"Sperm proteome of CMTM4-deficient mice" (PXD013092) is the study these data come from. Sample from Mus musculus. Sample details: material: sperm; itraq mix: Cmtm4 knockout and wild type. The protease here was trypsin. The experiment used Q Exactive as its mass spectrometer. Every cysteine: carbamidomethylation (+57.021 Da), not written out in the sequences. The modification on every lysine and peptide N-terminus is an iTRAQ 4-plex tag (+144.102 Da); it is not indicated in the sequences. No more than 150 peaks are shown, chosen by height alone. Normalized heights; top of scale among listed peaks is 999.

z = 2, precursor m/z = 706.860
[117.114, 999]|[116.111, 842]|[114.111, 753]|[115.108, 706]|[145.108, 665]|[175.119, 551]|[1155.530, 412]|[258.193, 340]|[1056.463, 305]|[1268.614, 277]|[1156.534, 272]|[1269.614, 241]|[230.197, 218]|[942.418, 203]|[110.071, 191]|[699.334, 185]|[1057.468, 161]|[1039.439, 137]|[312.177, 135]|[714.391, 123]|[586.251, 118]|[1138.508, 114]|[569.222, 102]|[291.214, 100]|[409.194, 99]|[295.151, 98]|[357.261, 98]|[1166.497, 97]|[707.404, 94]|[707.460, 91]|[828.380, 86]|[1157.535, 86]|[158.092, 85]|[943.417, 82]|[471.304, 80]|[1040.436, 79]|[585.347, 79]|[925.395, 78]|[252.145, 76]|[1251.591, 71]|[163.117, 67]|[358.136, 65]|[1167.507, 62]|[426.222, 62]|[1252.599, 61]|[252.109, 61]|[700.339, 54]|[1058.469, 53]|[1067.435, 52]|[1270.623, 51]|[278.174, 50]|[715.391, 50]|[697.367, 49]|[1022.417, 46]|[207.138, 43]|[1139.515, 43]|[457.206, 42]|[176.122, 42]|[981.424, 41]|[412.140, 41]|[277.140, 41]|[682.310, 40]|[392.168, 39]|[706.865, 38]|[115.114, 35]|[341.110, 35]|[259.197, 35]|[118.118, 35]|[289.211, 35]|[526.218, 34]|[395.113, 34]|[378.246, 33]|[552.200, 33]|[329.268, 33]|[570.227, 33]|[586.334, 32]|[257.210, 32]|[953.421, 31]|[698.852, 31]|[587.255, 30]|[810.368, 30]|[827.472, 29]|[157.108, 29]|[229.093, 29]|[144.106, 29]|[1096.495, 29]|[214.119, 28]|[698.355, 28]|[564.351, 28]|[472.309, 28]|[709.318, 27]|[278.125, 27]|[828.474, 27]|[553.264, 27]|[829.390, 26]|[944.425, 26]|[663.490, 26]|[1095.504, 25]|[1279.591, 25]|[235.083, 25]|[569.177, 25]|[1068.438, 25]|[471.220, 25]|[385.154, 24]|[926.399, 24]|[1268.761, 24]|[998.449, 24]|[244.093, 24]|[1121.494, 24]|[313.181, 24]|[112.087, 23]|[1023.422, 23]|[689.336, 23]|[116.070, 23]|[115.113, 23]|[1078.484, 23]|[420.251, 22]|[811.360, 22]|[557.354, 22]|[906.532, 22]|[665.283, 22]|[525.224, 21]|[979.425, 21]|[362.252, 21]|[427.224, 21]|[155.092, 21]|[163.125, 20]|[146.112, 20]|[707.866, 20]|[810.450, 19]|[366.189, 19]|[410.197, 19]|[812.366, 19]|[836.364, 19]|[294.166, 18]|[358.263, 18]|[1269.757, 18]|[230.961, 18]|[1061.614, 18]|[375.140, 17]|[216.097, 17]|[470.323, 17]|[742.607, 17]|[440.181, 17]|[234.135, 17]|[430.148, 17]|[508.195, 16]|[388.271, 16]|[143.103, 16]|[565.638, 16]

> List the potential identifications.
{"IVNNEICNHR": "confident, 99%"}

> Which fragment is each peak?
117.11: reporter
116.11: reporter
114.11: reporter
115.11: reporter
145.11: cleaved tag
175.12: y(1)
1155.53: y(9)
258.19: b(1)
1056.46: y(8)
1156.53: y(9) isotope
230.20: a(1)
942.42: y(7)
110.07: imm H
699.33: y(5)
1057.47: y(8) isotope
1039.44: y(8)-17
312.18: y(2)
714.39: b(5)
586.25: y(4)
1138.51: y(9)-17
569.22: y(4)-17
409.19: y(3)-17
295.15: y(2)-17
357.26: b(2)
828.38: y(6)
1157.54: y(9) 2nd isotope
158.09: y(1)-17
943.42: y(7) isotope
471.30: b(3)
1040.44: y(8)-17 isotope
585.35: b(4)
925.40: y(7)-17
358.14: int(NNE)
426.22: y(3)
252.11: int(NH)
700.34: y(5) isotope
1058.47: y(8) 2nd isotope
715.39: b(5) isotope
697.37: b(5)-17
1139.52: y(9)-17 isotope
457.21: int(VNNE)
176.12: y(1) isotope
412.14: int(CNH)
682.31: y(5)-17
706.87: precursor^2
115.11: reporter
259.20: b(1) isotope
118.12: reporter isotope
329.27: a(2)
570.23: y(4)-17 isotope
698.85: precursor-17^2 isotope
587.26: y(4) isotope
810.37: y(6)-18
827.47: b(6)
157.11: y(1)-18
229.09: int(NN)
214.12: int(VN)
698.36: precursor-17^2
472.31: b(3) isotope
828.47: b(6) isotope
829.39: y(6) isotope
944.43: y(7) 2nd isotope
471.22: int(NNEI)
926.40: y(7)-17 isotope
244.09: int(NE)
313.18: y(2) isotope
112.09: imm R-17
115.11: reporter
557.35: a(4)
525.22: int(ICNH)
427.22: y(3) isotope
146.11: cleaved tag isotope
810.45: b(6)-17
410.20: y(3)-17 isotope
294.17: y(2)-18
358.26: b(2) isotope
216.10: int(NE-28)

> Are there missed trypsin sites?
The peptide contains none.